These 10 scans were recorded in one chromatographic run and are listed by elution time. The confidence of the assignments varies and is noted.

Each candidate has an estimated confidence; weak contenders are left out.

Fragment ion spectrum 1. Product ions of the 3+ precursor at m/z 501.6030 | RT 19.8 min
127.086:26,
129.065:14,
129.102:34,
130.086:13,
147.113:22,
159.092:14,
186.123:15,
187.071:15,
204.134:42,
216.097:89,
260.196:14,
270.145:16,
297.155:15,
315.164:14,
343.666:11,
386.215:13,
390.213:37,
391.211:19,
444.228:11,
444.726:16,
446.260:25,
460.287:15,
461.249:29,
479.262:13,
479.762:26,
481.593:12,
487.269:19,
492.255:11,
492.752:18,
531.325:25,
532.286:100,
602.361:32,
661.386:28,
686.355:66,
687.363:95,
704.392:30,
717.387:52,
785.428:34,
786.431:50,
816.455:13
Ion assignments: 147.113: y1, 260.196: y2, 446.260: y4, 704.392: y6, 186.123: b2, 343.666: b6^2+, 129.102: y1-18, 130.086: y1-17, 687.363: y6-17
Call: KGHFDTLSK[Carbamyl]GELK
Conf.: 85%
From protein: Protein S100-A12 (S100A12, P80511)

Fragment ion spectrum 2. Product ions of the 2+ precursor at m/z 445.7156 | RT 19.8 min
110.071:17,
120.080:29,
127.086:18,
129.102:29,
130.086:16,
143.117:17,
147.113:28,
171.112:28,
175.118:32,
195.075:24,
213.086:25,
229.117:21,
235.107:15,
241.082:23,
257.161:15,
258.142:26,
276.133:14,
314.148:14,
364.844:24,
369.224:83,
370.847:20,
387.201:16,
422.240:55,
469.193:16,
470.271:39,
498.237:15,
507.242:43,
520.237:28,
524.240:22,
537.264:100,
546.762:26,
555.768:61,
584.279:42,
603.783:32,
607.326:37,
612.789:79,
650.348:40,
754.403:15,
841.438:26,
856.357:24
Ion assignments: 147.113: y1, 422.240: y3, 537.264: y4, 650.348: y5, 241.082: b2, 469.193: b4, 129.102: y1-18, 130.086: y1-17, 257.161: y2-18, 258.142: y2-17, 520.237: y4-17, 213.086: a2, 120.080: imm(F)
Call: [Glu->pyro-Glu]-EELDFQK
Conf.: 75%

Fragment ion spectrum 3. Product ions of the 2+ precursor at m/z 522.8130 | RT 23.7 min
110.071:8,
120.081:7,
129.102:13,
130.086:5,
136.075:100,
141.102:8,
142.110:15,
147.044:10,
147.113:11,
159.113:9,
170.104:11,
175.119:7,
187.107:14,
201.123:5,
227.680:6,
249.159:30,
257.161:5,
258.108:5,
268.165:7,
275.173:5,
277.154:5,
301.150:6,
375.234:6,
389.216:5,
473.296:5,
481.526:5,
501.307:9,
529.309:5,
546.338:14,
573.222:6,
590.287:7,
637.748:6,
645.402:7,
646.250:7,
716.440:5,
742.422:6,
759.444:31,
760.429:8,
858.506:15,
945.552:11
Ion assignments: 175.119: y1, 375.234: y3, 546.338: y4, 645.402: y5, 759.444: y6, 858.506: y7, 945.552: y8, 187.107: b2, 257.161: y2-17, 529.309: y4-17, 742.422: y6-17, 268.165: b3-18, 159.113: a2, 301.150: int(SVN)
Call: VSVNVK[Carbamyl]TVR
Conf.: 90%
From protein: Caveolae-associated protein 1 (CAVIN1, Q6NZI2)

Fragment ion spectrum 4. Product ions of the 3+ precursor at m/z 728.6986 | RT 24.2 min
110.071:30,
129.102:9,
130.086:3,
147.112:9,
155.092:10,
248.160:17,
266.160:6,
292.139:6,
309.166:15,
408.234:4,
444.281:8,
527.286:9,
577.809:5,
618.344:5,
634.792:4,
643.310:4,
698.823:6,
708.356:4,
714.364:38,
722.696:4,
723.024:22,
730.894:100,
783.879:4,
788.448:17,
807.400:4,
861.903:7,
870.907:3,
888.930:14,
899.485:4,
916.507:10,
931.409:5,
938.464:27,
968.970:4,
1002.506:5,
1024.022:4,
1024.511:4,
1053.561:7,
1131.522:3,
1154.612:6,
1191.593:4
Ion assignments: 147.112: y1, 248.160: y2, 444.281: y4, 266.160: y5^2+, 618.344: y6, 788.448: y8, 916.507: y9, 1053.561: y10, 527.286: y10^2+, 1154.612: y11, 577.809: y11^2+, 807.400: y15^2+, 888.930: y16^2+, 938.464: y17^2+, 1024.022: y18^2+, 309.166: b2, 408.234: b3, 931.409: b7, 1131.522: b9, 634.792: b10^2+, 698.823: b11^2+, 783.879: b13^2+, 870.907: b15^2+, 968.970: b17^2+, 129.102: y1-18, 130.086: y1-17, 899.485: y9-17, 292.139: b2-17, 861.903: b15-18^2+, 722.696: precursor-18^3+, 723.024: precursor-17^3+, 110.071: imm(H)
Call: HK[Carbamyl]VYAC[Carbamidomethyl]EVTHQGLSSPVTK
Conf.: 90%

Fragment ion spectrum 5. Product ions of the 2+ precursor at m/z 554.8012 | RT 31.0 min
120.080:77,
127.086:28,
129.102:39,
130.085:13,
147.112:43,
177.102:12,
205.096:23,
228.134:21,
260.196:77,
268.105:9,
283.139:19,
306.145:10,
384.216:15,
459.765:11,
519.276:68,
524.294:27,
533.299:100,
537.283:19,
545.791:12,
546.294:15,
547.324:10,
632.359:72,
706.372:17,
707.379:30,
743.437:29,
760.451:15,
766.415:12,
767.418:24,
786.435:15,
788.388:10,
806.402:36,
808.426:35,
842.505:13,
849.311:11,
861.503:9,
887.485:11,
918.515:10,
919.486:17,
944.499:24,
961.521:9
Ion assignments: 147.112: y1, 260.196: y2, 519.276: y5, 632.359: y6, 760.451: y7, 861.503: y8, 918.515: y9, 459.765: y9^2+, 129.102: y1-18, 130.085: y1-17, 545.791: precursor-18^2+, 546.294: precursor-17^2+, 120.080: imm(F)
Call: [Carbamyl]-FGTKLGSDIK
Conf.: 45%
Alternatives: FGTK[Carbamyl]LGSDIK (40%)
The peaks do not settle the modification site.
From protein: 3-ketoacyl-CoA thiolase, mitochondrial (ACAA2, P42765)

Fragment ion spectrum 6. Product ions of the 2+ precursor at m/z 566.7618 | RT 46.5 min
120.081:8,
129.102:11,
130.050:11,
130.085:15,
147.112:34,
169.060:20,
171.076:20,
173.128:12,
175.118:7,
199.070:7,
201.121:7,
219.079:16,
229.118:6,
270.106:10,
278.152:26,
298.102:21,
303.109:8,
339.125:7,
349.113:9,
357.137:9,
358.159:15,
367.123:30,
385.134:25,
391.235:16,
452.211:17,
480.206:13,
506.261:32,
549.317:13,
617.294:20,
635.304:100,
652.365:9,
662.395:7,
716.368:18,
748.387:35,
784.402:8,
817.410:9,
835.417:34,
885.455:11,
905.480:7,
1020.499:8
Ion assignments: 147.112: y1, 278.152: y2, 391.235: y3, 506.261: y4, 635.304: y5, 748.387: y6, 835.417: y7, 298.102: b3, 385.134: b4, 129.102: y1-18, 130.085: y1-17, 617.294: y5-18, 817.410: y7-18, 169.060: b2-18, 367.123: b4-18, 480.206: b5-18, 270.106: a3, 357.137: a4, 171.076: int(E[Dehydrated]S-28), 173.128: int(SL-28), 199.070: int(E[Dehydrated]S), 201.121: int(SL), 229.118: int(DL), 358.159: int(LED)
Call: EGE[Dehydrated]SLEDLMK
Conf.: 45%
Alternatives: EGES[Dehydrated]LEDLMK (20%); E[Dehydrated]GESLEDLMK (20%)
The peaks do not settle the modification site.
From protein: Plastin-2 (LCP1, P13796)

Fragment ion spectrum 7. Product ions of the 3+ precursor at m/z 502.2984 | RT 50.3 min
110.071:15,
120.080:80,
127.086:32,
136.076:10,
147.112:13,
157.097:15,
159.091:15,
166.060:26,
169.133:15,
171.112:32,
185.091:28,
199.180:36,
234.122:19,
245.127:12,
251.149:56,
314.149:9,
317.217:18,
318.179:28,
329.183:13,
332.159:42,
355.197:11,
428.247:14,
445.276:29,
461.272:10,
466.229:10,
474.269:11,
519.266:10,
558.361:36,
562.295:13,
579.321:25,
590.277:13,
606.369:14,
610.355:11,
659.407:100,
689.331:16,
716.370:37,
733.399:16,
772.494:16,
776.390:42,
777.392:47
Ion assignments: 147.112: y1, 317.217: y3, 445.276: y4, 558.361: y5, 659.407: y6, 772.494: y7, 251.149: b2, 562.295: b5, 733.399: b6, 474.269: b8^2+, 428.247: y4-17, 716.370: b6-17, 110.071: imm(H)
Call: IHPVDK[Carbamyl]LTIQGLK
Conf.: 90%
From protein: Aconitate hydratase, mitochondrial (ACO2, Q99798)

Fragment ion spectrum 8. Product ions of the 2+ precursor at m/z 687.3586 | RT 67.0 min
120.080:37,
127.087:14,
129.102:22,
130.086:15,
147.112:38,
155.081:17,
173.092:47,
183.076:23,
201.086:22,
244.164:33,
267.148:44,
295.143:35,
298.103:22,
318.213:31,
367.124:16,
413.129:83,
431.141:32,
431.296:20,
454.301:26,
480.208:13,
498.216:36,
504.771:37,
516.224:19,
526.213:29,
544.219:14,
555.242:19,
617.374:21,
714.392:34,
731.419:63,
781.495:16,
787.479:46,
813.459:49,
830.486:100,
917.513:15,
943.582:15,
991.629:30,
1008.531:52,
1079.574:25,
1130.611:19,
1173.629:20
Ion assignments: 147.112: y1, 318.213: y2, 431.296: y3, 617.374: y4, 731.419: y5, 830.486: y6, 1173.629: y9, 201.086: b2, 431.141: b4, 544.219: b5, 129.102: y1-18, 130.086: y1-17, 714.392: y5-17, 813.459: y6-17, 183.076: b2-18, 298.103: b3-18, 413.129: b4-18, 526.213: b5-18, 173.092: a2
Call: EADDIVNWLK[Carbamyl]K
Conf.: 90%
From protein: Protein disulfide-isomerase (P4HB, P07237)

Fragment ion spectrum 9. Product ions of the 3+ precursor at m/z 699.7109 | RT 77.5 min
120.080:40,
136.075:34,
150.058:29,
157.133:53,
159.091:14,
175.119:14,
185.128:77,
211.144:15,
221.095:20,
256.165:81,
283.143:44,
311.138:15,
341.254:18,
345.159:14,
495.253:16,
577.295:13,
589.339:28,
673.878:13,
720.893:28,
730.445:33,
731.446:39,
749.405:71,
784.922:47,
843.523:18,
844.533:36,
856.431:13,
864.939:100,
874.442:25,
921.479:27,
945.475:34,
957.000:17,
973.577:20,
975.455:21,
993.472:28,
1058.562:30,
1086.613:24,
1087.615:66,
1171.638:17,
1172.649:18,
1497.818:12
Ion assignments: 495.253: y5, 874.442: y8, 945.475: y9, 1058.562: y10, 1171.638: y11, 720.893: y14^2+, 749.405: y15^2+, 784.922: y16^2+, 864.939: y17^2+, 921.479: y18^2+, 957.000: y19^2+, 185.128: b2, 256.165: b3, 856.431: y8-18, 157.133: a2, 345.159: int(AIC[Carbamidomethyl]), 120.080: imm(F), 1172.649: y11 13C
Call: IAAIC[Carbamidomethyl]AGPTALLAHEIGFGSK
Conf.: 99%
From protein: Parkinson disease protein 7 (PARK7, Q99497) | Specificity: one end was not made by the enzyme

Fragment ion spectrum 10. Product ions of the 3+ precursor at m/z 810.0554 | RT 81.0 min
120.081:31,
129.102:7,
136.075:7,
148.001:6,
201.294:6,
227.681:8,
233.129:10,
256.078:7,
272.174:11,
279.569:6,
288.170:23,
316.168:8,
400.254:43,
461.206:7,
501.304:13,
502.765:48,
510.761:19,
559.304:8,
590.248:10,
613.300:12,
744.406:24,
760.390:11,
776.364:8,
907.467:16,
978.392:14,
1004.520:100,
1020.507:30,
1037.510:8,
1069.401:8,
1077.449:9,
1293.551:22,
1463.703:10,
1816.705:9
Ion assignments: 400.254: y4, 501.304: y5, 744.406: y7, 907.467: y8, 1004.520: y9, 502.765: y9^2+, 559.304: y10^2+, 316.168: b2, 613.300: b5, 776.364: b6, 1077.449: b9, 129.102: y1-18, 1293.551: b11-18, 288.170: a2, 461.206: int(PAEY), 590.248: int(PAEYE), 120.081: imm(F), 136.075: imm(Y)
Call: W[Oxidation]LPAEYEDGFSLPYGWTPGVK
Conf.: 65%
Alternatives: WLP[Oxidation]AEYEDGFSLPYGWTPGVK (5%)
The peaks do not settle the modification site.

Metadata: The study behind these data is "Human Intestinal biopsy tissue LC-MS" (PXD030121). Sample origin: Homo sapiens. Sample details: material: colon biopsy tissue; clinical group: severe ulcerative colitis; treatment: none (no infliximab history). Peptides were produced with trypsin as the protease. Mass spectrometer: Orbitrap Exploris 480. Fragmentation method: HCD.